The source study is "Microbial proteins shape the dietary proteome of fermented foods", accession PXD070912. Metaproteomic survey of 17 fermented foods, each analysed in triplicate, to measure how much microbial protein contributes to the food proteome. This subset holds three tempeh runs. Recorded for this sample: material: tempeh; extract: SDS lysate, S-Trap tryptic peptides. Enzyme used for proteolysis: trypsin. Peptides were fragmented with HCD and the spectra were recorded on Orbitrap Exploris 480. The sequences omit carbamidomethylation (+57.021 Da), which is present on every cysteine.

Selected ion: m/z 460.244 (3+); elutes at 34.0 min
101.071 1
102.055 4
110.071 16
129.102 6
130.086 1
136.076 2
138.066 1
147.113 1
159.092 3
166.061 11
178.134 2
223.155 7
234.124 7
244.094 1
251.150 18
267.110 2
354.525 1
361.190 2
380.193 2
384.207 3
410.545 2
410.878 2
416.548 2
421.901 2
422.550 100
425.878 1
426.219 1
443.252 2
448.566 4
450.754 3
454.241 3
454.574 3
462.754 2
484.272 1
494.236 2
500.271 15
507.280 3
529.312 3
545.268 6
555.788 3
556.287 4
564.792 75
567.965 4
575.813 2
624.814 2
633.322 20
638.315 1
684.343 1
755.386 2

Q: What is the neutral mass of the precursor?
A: Subtract 1.00728 from the m/z and multiply the result by 3: 1377.710 Da.

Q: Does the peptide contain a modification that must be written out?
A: None to report.

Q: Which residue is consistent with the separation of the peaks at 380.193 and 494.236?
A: They sit 114.043 apart, and that matches asparagine (N) (residue mass 114.043).

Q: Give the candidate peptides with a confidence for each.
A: LHENIARPSRAD
Confidence in the match: 99%

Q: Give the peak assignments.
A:
ion	m/z
y5	545.268
y8^2+	443.252
y9^2+	500.271
y10^2+	564.792
y11^2+	633.322
y11^3+	422.550
b2	251.150
b3	380.193
b4	494.236
y6-17	684.343
y7-17	755.386
y10-18^2+	555.788
y11-17^2+	624.814
a2	223.155
precursor-18^3+	454.241
precursor-17^3+	454.574
internal EN	244.094
internal HE	267.110
immonium E	102.055
immonium H	110.071
y10-18^2+ 13C	556.287